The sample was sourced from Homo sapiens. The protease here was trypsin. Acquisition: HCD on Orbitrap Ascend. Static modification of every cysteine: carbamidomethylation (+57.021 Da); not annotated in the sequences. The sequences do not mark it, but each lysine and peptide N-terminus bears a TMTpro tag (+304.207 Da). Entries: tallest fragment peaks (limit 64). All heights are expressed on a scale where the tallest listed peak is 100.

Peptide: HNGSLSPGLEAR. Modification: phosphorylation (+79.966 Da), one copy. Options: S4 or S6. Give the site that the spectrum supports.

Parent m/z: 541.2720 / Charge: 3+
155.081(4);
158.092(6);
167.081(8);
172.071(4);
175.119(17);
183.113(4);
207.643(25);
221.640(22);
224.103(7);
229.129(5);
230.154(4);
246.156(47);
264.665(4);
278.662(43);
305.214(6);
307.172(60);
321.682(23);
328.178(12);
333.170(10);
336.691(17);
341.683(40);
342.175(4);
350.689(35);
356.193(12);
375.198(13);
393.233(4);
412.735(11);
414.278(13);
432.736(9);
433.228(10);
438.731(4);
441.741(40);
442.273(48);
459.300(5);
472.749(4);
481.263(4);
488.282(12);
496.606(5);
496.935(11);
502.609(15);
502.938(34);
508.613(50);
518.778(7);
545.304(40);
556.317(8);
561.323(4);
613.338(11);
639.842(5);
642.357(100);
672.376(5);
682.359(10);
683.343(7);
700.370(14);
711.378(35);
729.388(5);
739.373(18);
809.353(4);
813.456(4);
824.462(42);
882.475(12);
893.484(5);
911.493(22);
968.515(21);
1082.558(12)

The modified residue is S6: HNGSLS(ph)PGLEAR. On the basis of b4(2+) at 350.689, b4 at 700.370 and y7 at 809.353, the site that fits is S6, not S4.

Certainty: 0.99
Peak assignments: 155.081 (int. PG) | 158.092 (y1-NH3) | 172.071 (int. NG) | 175.119 (y1) | 221.640 (b1(2+)) | 229.129 (y2-NH3) | 246.156 (y2) | 278.662 (b2(2+)) | 305.214 (whole tag) | 307.172 (b3(2+)) | 321.682 (y6(2+)) | 341.683 (b4-H2O(2+)) | 342.175 (b4-NH3(2+)) | 350.689 (b4(2+)) | 356.193 (y7-H3PO4(2+)) | 375.198 (y3) | 412.735 (y8-H3PO4(2+)) | 414.278 (a1) | 441.741 (b6-H3PO4(2+)) | 442.273 (b1) | 488.282 (y4) | 508.613 (prec-H3PO4(3+)) | 518.778 (b8-H3PO4(2+)) | 545.304 (y5) | 556.317 (b2) | 613.338 (b3) | 639.842 (b10-H3PO4(2+)) | 642.357 (y6) | 672.376 (a4) | 682.359 (b4-H2O) | 683.343 (b4-NH3) | 700.370 (b4) | 711.378 (y7-H3PO4) | 809.353 (y7) | 813.456 (b5) | 824.462 (y8-H3PO4) | 882.475 (b6-H3PO4) | 911.493 (y9-H3PO4) | 968.515 (y10-H3PO4) | 1082.558 (y11-H3PO4)